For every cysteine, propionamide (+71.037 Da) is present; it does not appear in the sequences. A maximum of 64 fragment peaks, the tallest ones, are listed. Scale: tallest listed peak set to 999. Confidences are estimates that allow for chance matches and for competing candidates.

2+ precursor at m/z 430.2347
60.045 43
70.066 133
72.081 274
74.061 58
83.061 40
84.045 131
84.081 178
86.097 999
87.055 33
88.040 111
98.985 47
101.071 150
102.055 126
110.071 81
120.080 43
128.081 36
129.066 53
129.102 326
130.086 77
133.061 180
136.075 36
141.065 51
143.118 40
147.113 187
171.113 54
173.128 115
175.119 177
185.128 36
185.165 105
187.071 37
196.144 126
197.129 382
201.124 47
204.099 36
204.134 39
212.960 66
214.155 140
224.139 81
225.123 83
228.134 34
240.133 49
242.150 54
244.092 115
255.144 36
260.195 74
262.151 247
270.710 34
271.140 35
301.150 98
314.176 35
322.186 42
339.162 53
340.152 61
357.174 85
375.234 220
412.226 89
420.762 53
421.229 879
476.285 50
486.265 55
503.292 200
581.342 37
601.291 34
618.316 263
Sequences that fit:
* QLDQLSR: 99%
Modifications: none
Source protein: SCY1-like protein 2 (SCYL2, A6QLN8)
Residues: 281-287
Organism: Bos taurus
Neutral mass: 858.455 Da
Order taken from the database: Q1-L2
Assignments:
60.045 43 Imm-S
70.066 133 unassigned
72.081 274 unassigned
74.061 58 unassigned
83.061 40 unassigned
84.045 131 Imm-Q-NH3
84.081 178 unassigned
86.097 999 Imm-L/I
87.055 33 unassigned
88.040 111 Imm-D
98.985 47 unassigned
101.071 150 a1
102.055 126 unassigned
110.071 81 unassigned
120.080 43 unassigned
128.081 36 unassigned
129.066 53 unassigned
129.102 326 unassigned
130.086 77 unassigned
133.061 180 unassigned
136.075 36 unassigned
141.065 51 unassigned
143.118 40 unassigned
147.113 187 unassigned
171.113 54 unassigned
173.128 115 int LS-CO
175.119 177 y1
185.128 36 unassigned
185.165 105 unassigned
187.071 37 unassigned
196.144 126 unassigned
197.129 382 unassigned
201.124 47 int LS
204.099 36 unassigned
204.134 39 unassigned
212.960 66 unassigned
214.155 140 a2
224.139 81 b2-H2O
225.123 83 b2-NH3
228.134 34 unassigned
240.133 49 unassigned
242.150 54 b2
244.092 115 int DQ
255.144 36 unassigned
260.195 74 unassigned
262.151 247 y2
270.710 34 unassigned
271.140 35 unassigned
301.150 98 y5-NH3(2+)
314.176 35 unassigned
322.186 42 unassigned
339.162 53 b3-H2O
340.152 61 b3-NH3
357.174 85 b3
375.234 220 y3
412.226 89 unassigned
420.762 53 unassigned
421.229 879 prec-H2O(2+)
476.285 50 unassigned
486.265 55 y4-NH3
503.292 200 y4
581.342 37 unassigned
601.291 34 y5-NH3
618.316 263 y5

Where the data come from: The sample under study is from Bos taurus. The sample: strain: German Holstein; material: kidney cortex and medulla; medium: total mixed ration, 15% crude protein. The proteins underwent trypsin digestion. For these measurements the instrument was Q Exactive HF.